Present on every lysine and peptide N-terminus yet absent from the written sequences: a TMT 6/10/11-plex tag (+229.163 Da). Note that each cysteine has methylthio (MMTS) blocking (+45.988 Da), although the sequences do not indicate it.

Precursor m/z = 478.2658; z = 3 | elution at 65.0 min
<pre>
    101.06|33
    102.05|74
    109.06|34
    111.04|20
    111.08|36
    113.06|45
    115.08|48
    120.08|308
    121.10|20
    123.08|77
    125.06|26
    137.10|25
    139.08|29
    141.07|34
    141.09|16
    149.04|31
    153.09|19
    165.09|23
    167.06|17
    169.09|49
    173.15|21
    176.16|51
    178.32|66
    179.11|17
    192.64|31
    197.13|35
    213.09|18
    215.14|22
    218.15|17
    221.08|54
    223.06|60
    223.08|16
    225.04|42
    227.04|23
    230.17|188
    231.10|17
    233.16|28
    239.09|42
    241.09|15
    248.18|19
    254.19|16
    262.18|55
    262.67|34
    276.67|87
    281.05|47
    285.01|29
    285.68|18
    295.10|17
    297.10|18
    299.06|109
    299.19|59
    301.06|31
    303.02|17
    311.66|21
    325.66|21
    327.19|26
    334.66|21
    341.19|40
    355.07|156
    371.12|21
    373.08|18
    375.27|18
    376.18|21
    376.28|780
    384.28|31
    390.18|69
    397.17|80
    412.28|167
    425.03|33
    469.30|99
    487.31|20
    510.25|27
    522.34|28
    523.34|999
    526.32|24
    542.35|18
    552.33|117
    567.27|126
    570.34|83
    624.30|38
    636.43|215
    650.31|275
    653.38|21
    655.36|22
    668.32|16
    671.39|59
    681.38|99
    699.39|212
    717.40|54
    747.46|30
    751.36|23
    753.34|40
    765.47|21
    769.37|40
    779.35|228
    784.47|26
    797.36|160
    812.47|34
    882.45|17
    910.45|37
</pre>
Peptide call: S[+79.9663]LGTELFK
ID confidence: high
Theoretical neutral mass: 1431.7780 Da; Precursor mass error: -1.7 ppm; Intensity explained: 61%; Protein: Myosin-2 (Myh2, G3UW82); Protein positions: 1483-1490; Taxon: Mus musculus; Stretches of unproven order: none
Annotation:
- 102.05: imm(E)
- 120.08: imm(F)
- 213.09: internal-TE-H2O
- 230.17: whole tag
- 231.10: internal-TE
- 262.18: y2²⁺
- 376.28: y1
- 397.17: b1
- 412.28: b2-H3PO4
- 469.30: b3-H3PO4
- 510.25: b2
- 523.34: y2
- 567.27: b3
- 570.34: b4-H3PO4
- 636.43: y3
- 650.31: b4-H2O
- 668.32: b4
- 699.39: b5-H3PO4
- 747.46: y4-H2O
- 765.47: y4
- 769.37: a5
- 779.35: b5-H2O
- 797.36: b5
- 812.47: b6-H3PO4
- 882.45: a6
- 910.45: b6

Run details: The biological source of the sample is Mus musculus. Digestion protease: trypsin. Measured on Orbitrap Fusion Lumos.